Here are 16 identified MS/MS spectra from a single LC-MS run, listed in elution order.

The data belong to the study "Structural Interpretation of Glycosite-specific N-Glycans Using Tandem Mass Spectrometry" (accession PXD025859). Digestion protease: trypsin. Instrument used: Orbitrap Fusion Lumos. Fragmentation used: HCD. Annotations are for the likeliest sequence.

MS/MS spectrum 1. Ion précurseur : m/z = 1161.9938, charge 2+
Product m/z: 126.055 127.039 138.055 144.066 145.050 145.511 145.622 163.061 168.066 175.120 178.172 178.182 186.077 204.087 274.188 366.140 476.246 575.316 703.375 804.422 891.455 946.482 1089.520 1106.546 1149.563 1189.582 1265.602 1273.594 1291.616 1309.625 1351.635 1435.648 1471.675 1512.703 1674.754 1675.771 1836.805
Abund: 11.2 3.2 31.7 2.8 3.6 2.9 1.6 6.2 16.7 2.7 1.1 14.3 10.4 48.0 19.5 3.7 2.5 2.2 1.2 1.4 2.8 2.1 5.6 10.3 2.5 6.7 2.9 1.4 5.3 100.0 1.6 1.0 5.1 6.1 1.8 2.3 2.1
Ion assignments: [(138.055, "ox HexNAc fragment"), (144.066, "ox HexNAc fragment"), (168.066, "ox HexNAc-2H2O"), (175.120, "y1"), (186.077, "ox HexNAc-H2O"), (204.087, "ox HexNAc"), (274.188, "y2"), (366.140, "ox HexHexNAc"), (476.246, "y4"), (575.316, "y5"), (703.375, "y6"), (804.422, "y7"), (891.455, "y8"), (1106.546, "Y0"), (1309.625, "Y1"), (1512.703, "Y2"), (1674.754, "Y3"), (1675.771, "Y3 13C"), (1836.805, "Y4")]
Matches:
* TN(HexNAc2Hex5)STQVSDVR | 90%
Error: +5.9 ppm
Share of listed intensity explained: 77%
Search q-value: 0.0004
Organism: Mus musculus

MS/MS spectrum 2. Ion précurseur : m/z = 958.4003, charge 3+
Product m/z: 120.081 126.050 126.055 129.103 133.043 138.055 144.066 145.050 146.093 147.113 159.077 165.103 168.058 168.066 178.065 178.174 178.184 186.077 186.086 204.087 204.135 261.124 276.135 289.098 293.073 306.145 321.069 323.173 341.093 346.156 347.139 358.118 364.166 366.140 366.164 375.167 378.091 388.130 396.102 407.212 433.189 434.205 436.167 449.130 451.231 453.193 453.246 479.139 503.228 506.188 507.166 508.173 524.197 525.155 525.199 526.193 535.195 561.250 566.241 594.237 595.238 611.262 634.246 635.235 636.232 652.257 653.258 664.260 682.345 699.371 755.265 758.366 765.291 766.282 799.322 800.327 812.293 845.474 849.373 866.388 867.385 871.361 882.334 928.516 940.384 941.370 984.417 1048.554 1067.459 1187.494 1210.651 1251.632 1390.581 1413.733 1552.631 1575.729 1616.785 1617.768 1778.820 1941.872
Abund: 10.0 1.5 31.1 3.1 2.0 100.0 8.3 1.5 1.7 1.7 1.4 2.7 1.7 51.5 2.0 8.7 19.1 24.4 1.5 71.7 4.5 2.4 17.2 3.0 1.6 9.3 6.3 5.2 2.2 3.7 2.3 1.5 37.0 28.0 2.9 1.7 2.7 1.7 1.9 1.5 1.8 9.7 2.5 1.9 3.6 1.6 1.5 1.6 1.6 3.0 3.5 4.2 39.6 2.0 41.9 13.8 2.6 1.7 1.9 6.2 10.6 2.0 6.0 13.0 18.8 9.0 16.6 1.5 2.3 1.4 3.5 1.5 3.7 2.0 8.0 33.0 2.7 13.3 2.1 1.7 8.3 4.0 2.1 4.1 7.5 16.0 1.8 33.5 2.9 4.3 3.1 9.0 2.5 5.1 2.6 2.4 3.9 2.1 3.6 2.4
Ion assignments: [(129.103, "y1-H2O"), (138.055, "ox HexNAc fragment"), (144.066, "ox HexNAc fragment"), (147.113, "y1"), (168.066, "ox HexNAc-2H2O"), (186.077, "ox HexNAc-H2O"), (186.086, "b2"), (204.087, "ox HexNAc"), (366.140, "ox HexHexNAc"), (453.246, "b5-H2O"), (682.345, "b7-NH3"), (699.371, "b7"), (845.474, "Y0"), (1048.554, "Y1"), (1251.632, "Y2"), (1575.729, "Y4")]
Matches:
* ANATIEVK carrying about 2027 Da of N-glycan of unsettled composition, taking the precursor as the M+1 isotope peak | 90%

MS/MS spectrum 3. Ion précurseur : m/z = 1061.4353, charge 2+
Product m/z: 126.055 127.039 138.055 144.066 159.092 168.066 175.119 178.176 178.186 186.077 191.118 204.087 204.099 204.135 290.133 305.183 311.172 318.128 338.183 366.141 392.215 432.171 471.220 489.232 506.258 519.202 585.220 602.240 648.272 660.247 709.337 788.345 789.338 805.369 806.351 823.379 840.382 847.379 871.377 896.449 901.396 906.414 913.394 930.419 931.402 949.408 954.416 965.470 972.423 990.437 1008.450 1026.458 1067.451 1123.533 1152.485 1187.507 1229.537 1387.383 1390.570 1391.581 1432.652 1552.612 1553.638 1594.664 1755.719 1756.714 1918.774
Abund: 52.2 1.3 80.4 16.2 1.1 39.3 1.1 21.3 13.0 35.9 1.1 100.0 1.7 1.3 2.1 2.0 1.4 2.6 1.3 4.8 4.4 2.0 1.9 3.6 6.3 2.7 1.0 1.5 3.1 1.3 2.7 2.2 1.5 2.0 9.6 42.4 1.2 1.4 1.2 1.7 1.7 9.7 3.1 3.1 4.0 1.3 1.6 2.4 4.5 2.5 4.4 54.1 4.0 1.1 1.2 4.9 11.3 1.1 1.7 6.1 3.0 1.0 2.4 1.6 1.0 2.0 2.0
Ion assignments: [(138.055, "ox HexNAc fragment"), (144.066, "ox HexNAc fragment"), (168.066, "ox HexNAc-2H2O"), (186.077, "ox HexNAc-H2O"), (204.087, "ox HexNAc"), (290.133, "a3"), (305.183, "y3"), (318.128, "b3"), (366.141, "ox HexHexNAc"), (392.215, "y4"), (432.171, "b4"), (489.232, "y5-NH3"), (506.258, "y5"), (519.202, "b5"), (660.247, "b7-NH3"), (823.379, "Y0"), (1026.458, "Y1"), (1229.537, "Y2"), (1391.581, "Y3"), (1553.638, "Y4")]
Matches:
* TSEN(HexNAc4Hex3)SSAK | 90%
Error: +3.8 ppm
Share of listed intensity explained: 69%
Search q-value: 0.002
Organism: Homo sapiens

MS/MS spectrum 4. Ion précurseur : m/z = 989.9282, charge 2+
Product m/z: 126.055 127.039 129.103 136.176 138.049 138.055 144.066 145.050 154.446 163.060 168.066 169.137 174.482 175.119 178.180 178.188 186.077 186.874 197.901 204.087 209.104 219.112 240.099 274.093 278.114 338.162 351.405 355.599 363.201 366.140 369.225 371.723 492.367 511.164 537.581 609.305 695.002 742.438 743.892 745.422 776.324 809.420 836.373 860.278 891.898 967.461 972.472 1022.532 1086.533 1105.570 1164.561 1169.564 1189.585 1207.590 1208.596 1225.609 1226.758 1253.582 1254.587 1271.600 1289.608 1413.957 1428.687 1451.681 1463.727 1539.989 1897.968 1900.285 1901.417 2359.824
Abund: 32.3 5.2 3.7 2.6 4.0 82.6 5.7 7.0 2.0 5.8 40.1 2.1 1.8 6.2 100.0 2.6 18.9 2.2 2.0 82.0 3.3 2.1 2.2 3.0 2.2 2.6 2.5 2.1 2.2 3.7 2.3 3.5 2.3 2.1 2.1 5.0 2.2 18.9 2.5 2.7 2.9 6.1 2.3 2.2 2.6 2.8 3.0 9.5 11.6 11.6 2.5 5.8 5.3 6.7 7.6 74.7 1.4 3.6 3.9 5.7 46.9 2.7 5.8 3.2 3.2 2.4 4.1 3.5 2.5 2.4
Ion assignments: [(138.055, "ox HexNAc fragment"), (144.066, "ox HexNAc fragment"), (168.066, "ox HexNAc-2H2O"), (175.119, "y1"), (186.077, "ox HexNAc-H2O"), (204.087, "ox HexNAc"), (278.114, "b2"), (363.201, "y3"), (366.140, "ox HexHexNAc"), (609.305, "y5"), (745.422, "y7-CH4SO"), (809.420, "y7"), (1086.533, "Y0"), (1289.608, "Y1")]
Matches:
* N(HexNAc2Hex3)YTVVM(ox)STR | 90%
Error: +3.6 ppm
Share of listed intensity explained: 43%
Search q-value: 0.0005
Organism: Mus musculus

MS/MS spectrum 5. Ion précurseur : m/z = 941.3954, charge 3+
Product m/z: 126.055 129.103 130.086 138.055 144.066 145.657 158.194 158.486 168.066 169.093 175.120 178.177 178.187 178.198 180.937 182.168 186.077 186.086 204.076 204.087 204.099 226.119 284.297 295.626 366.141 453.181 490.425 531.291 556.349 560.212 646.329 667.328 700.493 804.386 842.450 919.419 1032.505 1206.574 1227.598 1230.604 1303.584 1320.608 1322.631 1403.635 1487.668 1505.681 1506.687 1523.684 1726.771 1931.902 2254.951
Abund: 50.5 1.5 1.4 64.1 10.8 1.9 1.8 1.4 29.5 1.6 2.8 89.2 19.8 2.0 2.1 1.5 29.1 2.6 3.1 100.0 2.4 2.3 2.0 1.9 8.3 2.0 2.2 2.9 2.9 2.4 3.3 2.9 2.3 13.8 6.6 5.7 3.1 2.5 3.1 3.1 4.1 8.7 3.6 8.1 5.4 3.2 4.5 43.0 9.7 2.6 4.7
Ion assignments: [(138.055, "ox HexNAc fragment"), (144.066, "ox HexNAc fragment"), (168.066, "ox HexNAc-2H2O"), (175.120, "y1"), (186.077, "ox HexNAc-H2O"), (204.087, "ox HexNAc"), (366.141, "ox HexHexNAc"), (531.291, "y5"), (804.386, "y8"), (919.419, "y9"), (1032.505, "y10"), (1206.574, "y12"), (1320.608, "Y0"), (1523.684, "Y1"), (1726.771, "Y2")]
Matches:
* N(HexNAc5Hex3)SSIDSGEAEVGR | 90%
Error: +4.8 ppm
Share of listed intensity explained: 57%
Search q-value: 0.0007

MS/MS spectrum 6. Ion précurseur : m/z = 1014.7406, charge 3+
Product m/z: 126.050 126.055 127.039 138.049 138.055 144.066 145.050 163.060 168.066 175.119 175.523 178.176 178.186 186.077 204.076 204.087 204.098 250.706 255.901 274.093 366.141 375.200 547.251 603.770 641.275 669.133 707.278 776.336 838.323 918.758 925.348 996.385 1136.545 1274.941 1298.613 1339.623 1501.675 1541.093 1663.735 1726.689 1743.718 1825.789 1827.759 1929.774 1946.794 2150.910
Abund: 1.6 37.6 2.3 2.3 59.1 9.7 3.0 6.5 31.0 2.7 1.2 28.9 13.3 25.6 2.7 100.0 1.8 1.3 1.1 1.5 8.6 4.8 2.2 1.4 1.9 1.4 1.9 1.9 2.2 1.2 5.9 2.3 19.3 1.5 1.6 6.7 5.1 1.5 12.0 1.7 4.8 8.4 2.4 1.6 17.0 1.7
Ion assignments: [(138.055, "ox HexNAc fragment"), (144.066, "ox HexNAc fragment"), (168.066, "ox HexNAc-2H2O"), (175.119, "y1"), (186.077, "ox HexNAc-H2O"), (204.087, "ox HexNAc"), (366.141, "ox HexHexNAc"), (375.200, "y3"), (547.251, "y5"), (707.278, "y6"), (838.323, "y7"), (925.348, "y8"), (996.385, "y9"), (1743.718, "Y0"), (1946.794, "Y1")]
Matches:
* LTSC(cam)ATNASMC(cam)GDEAR plus an N-glycan near 1298 Da; its composition is open | 90%

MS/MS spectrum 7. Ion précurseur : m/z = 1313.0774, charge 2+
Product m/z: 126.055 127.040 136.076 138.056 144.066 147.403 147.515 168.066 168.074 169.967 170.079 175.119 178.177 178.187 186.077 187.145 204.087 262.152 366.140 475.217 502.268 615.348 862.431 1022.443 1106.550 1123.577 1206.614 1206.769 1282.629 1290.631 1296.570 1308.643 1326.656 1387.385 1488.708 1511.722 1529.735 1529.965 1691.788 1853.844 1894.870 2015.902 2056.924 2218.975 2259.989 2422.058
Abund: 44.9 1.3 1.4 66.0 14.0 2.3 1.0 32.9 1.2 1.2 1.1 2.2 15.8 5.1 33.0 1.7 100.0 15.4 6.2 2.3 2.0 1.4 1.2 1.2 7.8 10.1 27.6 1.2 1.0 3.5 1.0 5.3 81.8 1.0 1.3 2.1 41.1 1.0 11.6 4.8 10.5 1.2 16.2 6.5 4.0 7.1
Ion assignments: [(136.076, "imm Y"), (138.056, "ox HexNAc fragment"), (144.066, "ox HexNAc fragment"), (168.066, "ox HexNAc-2H2O"), (175.119, "y1"), (186.077, "ox HexNAc-H2O"), (204.087, "ox HexNAc"), (262.152, "y2"), (366.140, "ox HexHexNAc"), (502.268, "b5-H2O"), (615.348, "b6-H2O"), (862.431, "b8"), (1123.577, "Y0"), (1326.656, "Y1"), (1529.735, "Y2"), (1691.788, "Y3"), (1853.844, "Y4"), (2015.902, "Y5")]
Matches:
* LAYATIN(HexNAc5Hex3)DSR | 90%
Error: +6.8 ppm
Share of listed intensity explained: 71%
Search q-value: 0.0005

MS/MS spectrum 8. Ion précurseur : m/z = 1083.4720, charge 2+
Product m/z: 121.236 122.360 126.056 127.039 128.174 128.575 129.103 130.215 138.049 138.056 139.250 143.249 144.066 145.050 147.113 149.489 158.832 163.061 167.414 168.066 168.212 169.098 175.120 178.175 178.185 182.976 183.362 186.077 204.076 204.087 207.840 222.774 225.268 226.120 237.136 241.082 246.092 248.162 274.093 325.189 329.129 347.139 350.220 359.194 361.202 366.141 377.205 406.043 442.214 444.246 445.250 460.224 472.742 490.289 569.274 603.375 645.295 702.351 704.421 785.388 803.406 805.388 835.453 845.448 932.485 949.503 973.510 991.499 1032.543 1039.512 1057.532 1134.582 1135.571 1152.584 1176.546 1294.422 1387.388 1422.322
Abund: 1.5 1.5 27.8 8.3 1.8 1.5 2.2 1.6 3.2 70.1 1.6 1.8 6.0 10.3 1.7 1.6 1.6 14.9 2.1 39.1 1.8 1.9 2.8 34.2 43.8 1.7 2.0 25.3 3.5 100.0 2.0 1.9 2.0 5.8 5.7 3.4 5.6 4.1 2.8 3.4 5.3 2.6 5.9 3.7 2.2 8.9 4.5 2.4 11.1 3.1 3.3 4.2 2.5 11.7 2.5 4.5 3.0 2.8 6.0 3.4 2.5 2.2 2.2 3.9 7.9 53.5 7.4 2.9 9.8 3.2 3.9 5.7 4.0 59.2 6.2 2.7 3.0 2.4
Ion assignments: [(129.103, "y1-H2O"), (138.056, "ox HexNAc fragment"), (144.066, "ox HexNAc fragment"), (147.113, "y1"), (168.066, "ox HexNAc-2H2O"), (186.077, "ox HexNAc-H2O"), (204.087, "ox HexNAc"), (237.136, "y4-NH3^2+"), (246.092, "b2"), (248.162, "y2"), (329.129, "b3-H2O"), (347.139, "b3"), (359.194, "y3-H2O"), (366.141, "ox HexHexNAc"), (377.205, "y3"), (442.214, "b4-H2O"), (460.224, "b4"), (490.289, "y4"), (603.375, "y5"), (702.351, "b6"), (704.421, "y6"), (785.388, "b7-H2O"), (803.406, "b7"), (835.453, "y7"), (949.503, "Y0"), (1152.584, "Y1")]
Matches:
* N(HexNAc2Hex5)MTILETK | 90%
Error: +5.3 ppm
Share of listed intensity explained: 61%
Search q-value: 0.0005
Organism: Mus musculus

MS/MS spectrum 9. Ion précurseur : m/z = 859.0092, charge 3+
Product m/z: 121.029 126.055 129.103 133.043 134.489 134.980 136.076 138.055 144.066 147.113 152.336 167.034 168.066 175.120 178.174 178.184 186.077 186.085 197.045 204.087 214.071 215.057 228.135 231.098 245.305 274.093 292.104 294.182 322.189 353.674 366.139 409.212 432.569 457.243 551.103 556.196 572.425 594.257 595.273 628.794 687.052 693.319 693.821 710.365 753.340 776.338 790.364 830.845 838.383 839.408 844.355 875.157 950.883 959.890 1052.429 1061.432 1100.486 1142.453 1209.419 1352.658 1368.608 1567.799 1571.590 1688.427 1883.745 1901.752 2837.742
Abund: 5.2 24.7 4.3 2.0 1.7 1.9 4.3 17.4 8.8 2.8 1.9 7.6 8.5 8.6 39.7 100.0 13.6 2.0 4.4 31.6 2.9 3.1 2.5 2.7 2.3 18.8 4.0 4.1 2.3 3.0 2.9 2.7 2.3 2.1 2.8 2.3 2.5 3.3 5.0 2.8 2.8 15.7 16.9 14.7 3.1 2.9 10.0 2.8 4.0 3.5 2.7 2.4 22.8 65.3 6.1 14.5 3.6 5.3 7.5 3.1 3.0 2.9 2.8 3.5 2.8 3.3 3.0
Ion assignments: [(133.043, "imm C(cam)"), (136.076, "imm Y"), (138.055, "ox HexNAc fragment"), (144.066, "ox HexNAc fragment"), (168.066, "ox HexNAc-2H2O"), (175.120, "y1"), (186.077, "ox HexNAc-H2O"), (204.087, "ox HexNAc"), (231.098, "a2"), (274.093, "ox NeuAc-H2O"), (292.104, "ox NeuAc"), (322.189, "y2"), (366.139, "ox HexHexNAc"), (628.794, "y9^2+"), (693.319, "y10^2+"), (693.821, "y10^2+ 13C"), (710.365, "y5"), (830.845, "y12^2+"), (839.408, "y6"), (959.890, "Y0^2+"), (1061.432, "Y1^2+"), (1100.486, "y8"), (1209.419, "b9"), (1368.608, "y10-NH3")]
Matches:
* EEC(cam)DERT(O-HexNAc1Hex1NeuAc1)C(cam)EPYQFR | 90%
Error: +6.2 ppm
Share of listed intensity explained: 46%

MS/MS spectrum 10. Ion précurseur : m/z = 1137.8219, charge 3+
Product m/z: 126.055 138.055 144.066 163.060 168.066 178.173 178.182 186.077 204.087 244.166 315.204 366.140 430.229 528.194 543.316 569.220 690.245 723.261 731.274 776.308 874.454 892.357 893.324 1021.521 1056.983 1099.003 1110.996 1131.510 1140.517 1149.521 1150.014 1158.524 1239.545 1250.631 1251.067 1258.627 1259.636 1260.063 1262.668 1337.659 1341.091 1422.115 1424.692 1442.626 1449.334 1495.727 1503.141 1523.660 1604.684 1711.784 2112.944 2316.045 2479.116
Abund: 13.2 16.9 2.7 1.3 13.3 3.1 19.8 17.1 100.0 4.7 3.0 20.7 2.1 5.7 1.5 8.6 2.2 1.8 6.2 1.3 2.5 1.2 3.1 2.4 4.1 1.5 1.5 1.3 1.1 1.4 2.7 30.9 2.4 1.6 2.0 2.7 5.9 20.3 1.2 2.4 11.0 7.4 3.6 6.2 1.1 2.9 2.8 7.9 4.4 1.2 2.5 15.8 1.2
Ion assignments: [(138.055, "ox HexNAc fragment"), (144.066, "ox HexNAc fragment"), (168.066, "ox HexNAc-2H2O"), (186.077, "ox HexNAc-H2O"), (204.087, "ox HexNAc"), (244.166, "y2"), (315.204, "y3"), (366.140, "ox HexHexNAc"), (430.229, "y4"), (528.194, "ox Hex2HexNAc"), (543.316, "y5"), (776.308, "b8"), (874.454, "y8"), (1021.521, "y9"), (1056.983, "Y0^2+"), (1158.524, "Y1^2+"), (1250.631, "y11"), (1260.063, "Y2^2+"), (1337.659, "y12"), (1341.091, "Y3^2+"), (1422.115, "Y4^2+"), (1424.692, "y13"), (1495.727, "y14"), (1503.141, "Y5^2+"), (2112.944, "Y0"), (2316.045, "Y1")]
Matches:
* GTN(HexNAc4Hex3)ESEASSTQFTTEIDAPK | 90%
Error: +5.4 ppm
Share of listed intensity explained: 74%
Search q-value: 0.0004
Organism: Mus musculus

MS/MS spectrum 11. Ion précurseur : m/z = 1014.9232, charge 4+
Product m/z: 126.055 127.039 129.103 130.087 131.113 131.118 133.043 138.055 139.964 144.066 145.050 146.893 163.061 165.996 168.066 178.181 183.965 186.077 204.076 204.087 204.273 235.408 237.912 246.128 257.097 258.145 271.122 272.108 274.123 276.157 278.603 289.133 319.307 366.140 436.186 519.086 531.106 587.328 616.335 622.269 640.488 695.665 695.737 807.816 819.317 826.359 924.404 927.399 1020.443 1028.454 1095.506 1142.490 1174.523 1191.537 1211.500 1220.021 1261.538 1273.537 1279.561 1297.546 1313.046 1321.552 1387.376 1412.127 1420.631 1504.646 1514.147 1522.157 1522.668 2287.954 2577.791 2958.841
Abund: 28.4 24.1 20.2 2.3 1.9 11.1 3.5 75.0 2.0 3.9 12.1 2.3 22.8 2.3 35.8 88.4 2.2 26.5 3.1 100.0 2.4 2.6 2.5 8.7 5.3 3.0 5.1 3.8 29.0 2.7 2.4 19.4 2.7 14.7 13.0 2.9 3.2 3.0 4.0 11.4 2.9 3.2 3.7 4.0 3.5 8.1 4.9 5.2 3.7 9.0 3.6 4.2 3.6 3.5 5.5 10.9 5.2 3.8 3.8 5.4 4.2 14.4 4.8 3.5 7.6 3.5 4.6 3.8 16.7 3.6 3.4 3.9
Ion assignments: [(129.103, "y1-H2O"), (130.087, "y1-NH3"), (133.043, "imm C(cam)"), (138.055, "ox HexNAc fragment"), (144.066, "ox HexNAc fragment"), (168.066, "ox HexNAc-2H2O"), (186.077, "ox HexNAc-H2O"), (204.087, "ox HexNAc"), (246.128, "a2"), (258.145, "y2-H2O"), (274.123, "b2"), (276.157, "y2"), (289.133, "C(cam)K internal"), (366.140, "ox HexHexNAc"), (436.186, "y3"), (622.269, "y4"), (826.359, "y6"), (927.399, "y7"), (1028.454, "y8"), (1142.490, "y9"), (1174.523, "b10"), (1211.500, "y20-NH3^2+"), (1220.021, "y20^2+"), (1261.538, "y10-H2O"), (1279.561, "y10"), (1420.631, "Y0^2+"), (1522.157, "Y1^2+")]
Matches:
* IC(cam)KPESGEC(cam)INC(cam)LHN(HexNAc2Hex5)TTGFWC(cam)EK | 90%
Error: +5.5 ppm
Share of listed intensity explained: 56%
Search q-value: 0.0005
Organism: Mus musculus

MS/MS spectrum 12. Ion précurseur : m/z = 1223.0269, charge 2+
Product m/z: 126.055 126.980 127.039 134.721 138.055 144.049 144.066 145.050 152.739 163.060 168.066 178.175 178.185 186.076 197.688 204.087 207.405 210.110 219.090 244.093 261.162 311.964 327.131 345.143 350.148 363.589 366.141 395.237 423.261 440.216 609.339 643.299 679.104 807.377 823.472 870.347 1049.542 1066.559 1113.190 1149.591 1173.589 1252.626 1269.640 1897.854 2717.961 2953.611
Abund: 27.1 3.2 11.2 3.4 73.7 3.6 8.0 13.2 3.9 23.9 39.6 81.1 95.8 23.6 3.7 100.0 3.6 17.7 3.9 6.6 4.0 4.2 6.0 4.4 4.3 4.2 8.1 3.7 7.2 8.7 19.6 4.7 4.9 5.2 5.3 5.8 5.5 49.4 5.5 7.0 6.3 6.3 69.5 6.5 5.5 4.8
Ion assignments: [(138.055, "ox HexNAc fragment"), (144.066, "ox HexNAc fragment"), (168.066, "ox HexNAc-2H2O"), (186.076, "ox HexNAc-H2O"), (204.087, "ox HexNAc"), (244.093, "b2"), (327.131, "b3-H2O"), (345.143, "b3"), (350.148, "WY internal"), (366.141, "ox HexHexNAc"), (423.261, "y3"), (440.216, "b4-H2O"), (609.339, "y4"), (807.377, "b6"), (823.472, "y6"), (1066.559, "Y0"), (1269.640, "Y1")]
Matches:
* N(HexNAc2Hex6)ETIWYLK | 90%
Error: +5.7 ppm
Share of listed intensity explained: 54%
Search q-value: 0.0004

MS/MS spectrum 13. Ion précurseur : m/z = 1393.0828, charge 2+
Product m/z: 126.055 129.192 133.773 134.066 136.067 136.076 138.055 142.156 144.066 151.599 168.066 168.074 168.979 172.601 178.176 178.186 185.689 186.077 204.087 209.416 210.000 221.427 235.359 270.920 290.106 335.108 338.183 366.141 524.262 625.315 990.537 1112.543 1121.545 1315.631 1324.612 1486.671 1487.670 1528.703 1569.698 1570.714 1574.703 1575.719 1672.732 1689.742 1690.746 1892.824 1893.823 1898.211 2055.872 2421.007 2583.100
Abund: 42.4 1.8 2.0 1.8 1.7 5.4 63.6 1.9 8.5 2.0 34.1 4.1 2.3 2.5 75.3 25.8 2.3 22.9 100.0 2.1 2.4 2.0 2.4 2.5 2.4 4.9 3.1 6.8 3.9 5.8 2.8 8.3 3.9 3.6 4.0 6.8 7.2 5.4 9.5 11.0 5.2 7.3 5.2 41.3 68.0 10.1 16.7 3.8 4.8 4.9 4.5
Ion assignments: [(136.076, "imm Y"), (138.055, "ox HexNAc fragment"), (144.066, "ox HexNAc fragment"), (168.066, "ox HexNAc-2H2O"), (186.077, "ox HexNAc-H2O"), (204.087, "ox HexNAc"), (338.183, "y2"), (366.141, "ox HexHexNAc"), (524.262, "y3"), (625.315, "y4"), (1121.545, "y9"), (1486.671, "Y0"), (1487.670, "Y0 13C"), (1689.742, "Y1"), (1690.746, "Y1 13C"), (1892.824, "Y2"), (1893.823, "Y2 13C")]
Matches:
* DSYPDGNITWYR with an N-glycan of about 1298 Da, composition not settled | 90%

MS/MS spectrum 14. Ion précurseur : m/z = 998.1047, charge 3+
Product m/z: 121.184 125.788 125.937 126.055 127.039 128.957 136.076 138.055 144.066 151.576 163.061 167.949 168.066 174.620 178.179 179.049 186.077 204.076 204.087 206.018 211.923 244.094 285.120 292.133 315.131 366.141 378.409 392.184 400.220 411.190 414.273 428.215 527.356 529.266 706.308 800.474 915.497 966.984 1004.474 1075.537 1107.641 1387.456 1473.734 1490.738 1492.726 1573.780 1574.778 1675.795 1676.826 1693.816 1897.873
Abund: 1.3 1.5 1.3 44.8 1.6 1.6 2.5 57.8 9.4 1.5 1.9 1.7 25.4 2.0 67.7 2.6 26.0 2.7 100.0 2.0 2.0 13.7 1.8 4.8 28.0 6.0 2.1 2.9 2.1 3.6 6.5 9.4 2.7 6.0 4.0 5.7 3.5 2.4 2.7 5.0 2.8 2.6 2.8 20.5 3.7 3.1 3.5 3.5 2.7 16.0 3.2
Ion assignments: [(138.055, "ox HexNAc fragment"), (144.066, "ox HexNAc fragment"), (168.066, "ox HexNAc-2H2O"), (186.077, "ox HexNAc-H2O"), (204.087, "ox HexNAc"), (285.120, "b3-H2O"), (366.141, "ox HexHexNAc"), (414.273, "y4"), (527.356, "y5"), (529.266, "y9-H2O^2+"), (800.474, "y7"), (915.497, "y8"), (1075.537, "y9"), (1490.738, "Y0"), (1693.816, "Y1")]
Matches:
* N(HexNAc5Hex3)STLC(cam)DLC(cam)IGPLK | 90%
Error: +3.4 ppm
Share of listed intensity explained: 55%
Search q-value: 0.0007

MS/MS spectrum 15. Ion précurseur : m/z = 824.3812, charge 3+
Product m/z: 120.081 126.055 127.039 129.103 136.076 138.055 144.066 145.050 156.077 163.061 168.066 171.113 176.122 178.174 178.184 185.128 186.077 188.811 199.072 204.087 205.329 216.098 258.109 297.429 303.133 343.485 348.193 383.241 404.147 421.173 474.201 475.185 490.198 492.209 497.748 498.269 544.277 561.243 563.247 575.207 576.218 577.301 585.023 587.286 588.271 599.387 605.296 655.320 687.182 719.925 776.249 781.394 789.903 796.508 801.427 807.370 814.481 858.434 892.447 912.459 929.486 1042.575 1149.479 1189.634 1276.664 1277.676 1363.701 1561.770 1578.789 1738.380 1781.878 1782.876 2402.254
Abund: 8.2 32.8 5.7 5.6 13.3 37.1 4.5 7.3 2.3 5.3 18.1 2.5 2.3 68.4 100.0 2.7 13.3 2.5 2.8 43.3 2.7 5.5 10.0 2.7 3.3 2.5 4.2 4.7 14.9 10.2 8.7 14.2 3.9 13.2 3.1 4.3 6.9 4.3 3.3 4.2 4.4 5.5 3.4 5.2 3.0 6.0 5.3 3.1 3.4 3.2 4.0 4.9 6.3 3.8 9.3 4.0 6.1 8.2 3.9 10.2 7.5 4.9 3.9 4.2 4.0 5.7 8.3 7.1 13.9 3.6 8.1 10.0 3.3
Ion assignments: [(120.081, "imm F"), (129.103, "y1-H2O"), (138.055, "ox HexNAc fragment"), (144.066, "ox HexNAc fragment"), (168.066, "ox HexNAc-2H2O"), (186.077, "ox HexNAc-H2O"), (199.072, "b2-NH3"), (204.087, "ox HexNAc"), (216.098, "b2"), (303.133, "b3"), (348.193, "SFI internal"), (383.241, "y3"), (498.269, "y4"), (789.903, "Y0^2+"), (801.427, "y7"), (912.459, "y8-NH3"), (929.486, "y8"), (1042.575, "y9"), (1189.634, "y10"), (1276.664, "y11"), (1277.676, "y11 13C"), (1363.701, "y12"), (1578.789, "Y0"), (1781.878, "Y1"), (1782.876, "Y1 13C")]
Matches:
* TNSSFIQGFVDHVK, glycosylated (about 892 Da of glycan, composition uncertain) | 90%

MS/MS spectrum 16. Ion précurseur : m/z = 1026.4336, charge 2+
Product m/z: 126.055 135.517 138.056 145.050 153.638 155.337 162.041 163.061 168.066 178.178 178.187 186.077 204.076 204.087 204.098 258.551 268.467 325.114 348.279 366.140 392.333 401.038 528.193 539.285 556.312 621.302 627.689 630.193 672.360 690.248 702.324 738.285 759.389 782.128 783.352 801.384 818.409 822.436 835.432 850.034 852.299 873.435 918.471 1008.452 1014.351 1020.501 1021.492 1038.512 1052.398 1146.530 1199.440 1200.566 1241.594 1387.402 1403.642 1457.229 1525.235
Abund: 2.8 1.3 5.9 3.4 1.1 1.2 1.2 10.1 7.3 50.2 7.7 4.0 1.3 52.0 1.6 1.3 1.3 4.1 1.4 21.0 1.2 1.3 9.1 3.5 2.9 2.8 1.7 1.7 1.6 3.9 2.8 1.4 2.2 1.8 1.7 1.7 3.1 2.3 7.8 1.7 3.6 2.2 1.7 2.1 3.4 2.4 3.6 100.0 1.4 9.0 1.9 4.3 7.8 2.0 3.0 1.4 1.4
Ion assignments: [(138.056, "ox HexNAc fragment"), (168.066, "ox HexNAc-2H2O"), (186.077, "ox HexNAc-H2O"), (204.087, "ox HexNAc"), (366.140, "ox HexHexNAc"), (528.193, "ox Hex2HexNAc"), (621.302, "y5"), (702.324, "Y2^2+"), (738.285, "b6"), (783.352, "Y3^2+"), (1200.566, "Y1"), (1403.642, "Y2")]
Matches:
* KM(ox)TN(HexNAc2Hex4)SC(cam)LK | 90%
Error: +4.6 ppm
Share of listed intensity explained: 30%
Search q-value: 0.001